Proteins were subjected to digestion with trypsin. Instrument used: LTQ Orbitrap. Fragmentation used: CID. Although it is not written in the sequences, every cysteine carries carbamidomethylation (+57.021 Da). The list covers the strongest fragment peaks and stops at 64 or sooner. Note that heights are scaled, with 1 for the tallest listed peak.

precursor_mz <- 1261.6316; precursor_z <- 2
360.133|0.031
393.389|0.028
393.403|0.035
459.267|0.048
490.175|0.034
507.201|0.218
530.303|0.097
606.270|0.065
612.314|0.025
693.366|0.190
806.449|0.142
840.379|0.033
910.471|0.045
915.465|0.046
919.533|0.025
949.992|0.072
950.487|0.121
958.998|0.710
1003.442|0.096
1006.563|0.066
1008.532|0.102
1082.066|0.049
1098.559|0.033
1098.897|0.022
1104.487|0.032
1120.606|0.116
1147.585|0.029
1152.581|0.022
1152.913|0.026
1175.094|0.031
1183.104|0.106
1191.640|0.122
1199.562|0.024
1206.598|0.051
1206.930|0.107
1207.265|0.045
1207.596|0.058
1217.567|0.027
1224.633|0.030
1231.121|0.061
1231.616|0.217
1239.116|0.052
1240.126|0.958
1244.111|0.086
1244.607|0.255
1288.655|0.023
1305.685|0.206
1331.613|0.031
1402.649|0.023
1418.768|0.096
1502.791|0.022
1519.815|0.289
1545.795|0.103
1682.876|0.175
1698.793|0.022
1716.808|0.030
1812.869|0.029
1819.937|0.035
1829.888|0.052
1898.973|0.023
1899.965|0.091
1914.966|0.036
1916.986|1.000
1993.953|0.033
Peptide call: [+43.0058]-NAMFVPHYTLNANSIIYALNGR
Confidence in the match: 80%
Precursor neutral mass: 2521.249 Da
Fragment annotation:
y(17): 1916.986
y(17)^2: 958.998
y(14): 1519.815
b(4): 507.201
y(12): 1305.685
y(6): 693.366
y(15): 1682.876
y(7): 806.449
y(11): 1191.640
y(17)-17^2: 950.487
y(10): 1120.606
y(21)^2: 1183.104
y(18)^2: 1008.532
y(5): 530.303
b(8): 1003.442
y(13): 1418.768
y(17)-17: 1899.965
y(17)-18^2: 949.992
y(9): 1006.563
b(5): 606.270
b(16): 1829.888
y(19)^2: 1082.066
y(4): 459.267
y(16)^2: 910.471
y(16): 1819.937
b(4)-17: 490.175
b(7): 840.379
b(9): 1104.487
b(3): 360.133
b(11): 1331.613
b(15): 1716.808
y(20)^2: 1147.585
b(16)-17: 1812.869
b(10): 1217.567
y(8): 919.533
int PHYTL: 612.314
b(10)-18: 1199.562
y(12)-17: 1288.655
y(17)-18: 1898.973
b(12): 1402.649
y(14)-17: 1502.791
b(15)-18: 1698.793